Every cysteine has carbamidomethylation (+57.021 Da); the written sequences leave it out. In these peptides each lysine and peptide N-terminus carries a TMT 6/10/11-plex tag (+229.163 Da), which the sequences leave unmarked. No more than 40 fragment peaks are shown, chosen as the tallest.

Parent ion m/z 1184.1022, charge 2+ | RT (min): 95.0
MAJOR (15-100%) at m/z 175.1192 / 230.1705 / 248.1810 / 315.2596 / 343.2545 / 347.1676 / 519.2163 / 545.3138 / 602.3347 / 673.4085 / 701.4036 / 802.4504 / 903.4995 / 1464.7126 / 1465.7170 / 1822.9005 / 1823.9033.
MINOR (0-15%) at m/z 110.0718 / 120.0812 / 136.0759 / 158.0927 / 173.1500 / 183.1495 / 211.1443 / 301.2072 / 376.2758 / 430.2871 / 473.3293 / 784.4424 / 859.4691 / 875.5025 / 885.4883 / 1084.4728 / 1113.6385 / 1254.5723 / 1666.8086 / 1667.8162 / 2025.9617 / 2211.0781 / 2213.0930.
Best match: LSDGVTTPLAVGFVFDGDGDR
Probability: 99%
Elemental formula: C102[13C]4H164N25[15N]O35 | Monoisotopic mass: 2366.1957 Da | Error: -2.5 ppm | Matched intensity: 87% | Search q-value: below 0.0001 | Taxon: Synechococcus elongatus | Measured neutral mass: 2366.190 Da | Order not shown by the fragments: P8-L9, A10-V11, G12-D16, G17-D18, G19-D20
Marked peaks:
- 519.2163: y5
- 230.1705: whole tag
- 347.1676: y3
- 175.1192: y1
- 545.3138: b3
- 343.2545: b1
- 701.4036: b5
- 602.3347: b4
- 315.2596: a1
- 1823.9033: y18 M+1
- 673.4085: a5
- 903.4995: b7
- 1465.7170: y14 M+1
- 802.4504: b6
- 1464.7126: y14
- 1822.9005: y18
- 430.2871: b2
- 885.4883: b7-H2O
- 1667.8162: y16 M+1
- 120.0812: immonium F
- 1113.6385: b9
- 1084.4728: y10
- 158.0927: y1-NH3
- 1666.8086: y16
- 211.1443: int PL
- 875.5025: a7
- 183.1495: int PL-CO
- 784.4424: b6-H2O
- 1254.5723: y12

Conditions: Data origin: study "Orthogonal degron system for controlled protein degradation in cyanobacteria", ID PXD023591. The sample originates from Synechococcus elongatus PCC 7942 = FACHB-805. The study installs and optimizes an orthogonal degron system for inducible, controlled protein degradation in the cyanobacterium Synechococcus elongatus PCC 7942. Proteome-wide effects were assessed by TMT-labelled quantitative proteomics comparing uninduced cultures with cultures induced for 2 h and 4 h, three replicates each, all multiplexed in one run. Recorded for this sample: strain: PCC 7942; method: TMT labelling, nanoLC-MS/MS Q Exactive HF-X, HCD DDA; mixed conditions: uninduced, 2 h induced, 4 h induced degron system (3 replicates each). The protease here was trypsin.